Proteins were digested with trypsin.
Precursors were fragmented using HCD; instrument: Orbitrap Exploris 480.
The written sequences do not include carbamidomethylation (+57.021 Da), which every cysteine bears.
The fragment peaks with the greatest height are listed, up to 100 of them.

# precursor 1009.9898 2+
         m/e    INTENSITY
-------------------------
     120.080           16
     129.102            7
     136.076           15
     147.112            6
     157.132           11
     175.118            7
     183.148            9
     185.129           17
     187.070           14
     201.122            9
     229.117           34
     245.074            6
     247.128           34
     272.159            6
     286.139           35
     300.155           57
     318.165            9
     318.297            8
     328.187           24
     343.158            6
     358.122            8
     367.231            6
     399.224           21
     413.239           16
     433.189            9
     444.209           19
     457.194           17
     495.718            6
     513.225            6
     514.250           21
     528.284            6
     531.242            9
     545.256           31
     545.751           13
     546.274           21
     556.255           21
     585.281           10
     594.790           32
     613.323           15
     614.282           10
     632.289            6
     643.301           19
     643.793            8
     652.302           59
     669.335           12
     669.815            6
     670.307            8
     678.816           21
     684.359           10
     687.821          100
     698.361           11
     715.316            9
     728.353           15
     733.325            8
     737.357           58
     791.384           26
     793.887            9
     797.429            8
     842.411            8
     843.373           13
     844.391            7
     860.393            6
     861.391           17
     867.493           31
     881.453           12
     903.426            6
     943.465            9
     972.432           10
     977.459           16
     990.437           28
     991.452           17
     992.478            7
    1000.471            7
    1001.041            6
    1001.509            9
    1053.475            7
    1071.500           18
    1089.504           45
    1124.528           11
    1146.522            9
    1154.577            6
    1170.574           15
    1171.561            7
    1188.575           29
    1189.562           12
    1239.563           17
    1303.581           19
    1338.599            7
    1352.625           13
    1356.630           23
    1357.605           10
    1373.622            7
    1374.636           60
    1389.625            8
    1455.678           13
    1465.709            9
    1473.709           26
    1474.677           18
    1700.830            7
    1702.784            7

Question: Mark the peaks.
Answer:
- 247.128: y2 +LD
- 318.165: y3 +A
- 433.189: y4 +D
- 546.274: y5 +I
- 229.117: b2 +DL
- 286.139: b3 +G
- 343.158: b4 +G
- 444.209: b5 +T
- 531.242: b6 +S
- 632.289: b7 +T
- 733.325: b8 +T
- 861.391: b9 +Q
- 990.437: b10 +E
- 1089.504: b11 +V
- 1188.575: b12 +V
- 1303.581: b13 +D
- 1374.636: b14 +A
- 1473.709: b15 +V
- 300.155: y3-H2O
- 698.361: y7-H2O
- 513.225: b6-H2O
- 614.282: b7-H2O
- 715.316: b8-H2O
- 843.373: b9-H2O
- 972.432: b10-H2O
- 1071.500: b11-H2O
- 1170.574: b12-H2O
- 1171.561: b12-NH3
- 1356.630: b14-H2O
- 1357.605: b14-NH3
- 1455.678: b15-H2O
- 201.122: a2
- 328.187: int(EVV)
- 399.224: int(DAVI)
- 413.239: int(IDAL)

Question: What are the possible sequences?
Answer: DLGGTSTTQEVVDAVIDALD, near certain, 99%

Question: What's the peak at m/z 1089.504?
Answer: It is b11 at m/z 1089.504: the first 11 residues (DLGGTSTTQEV), charge 1+.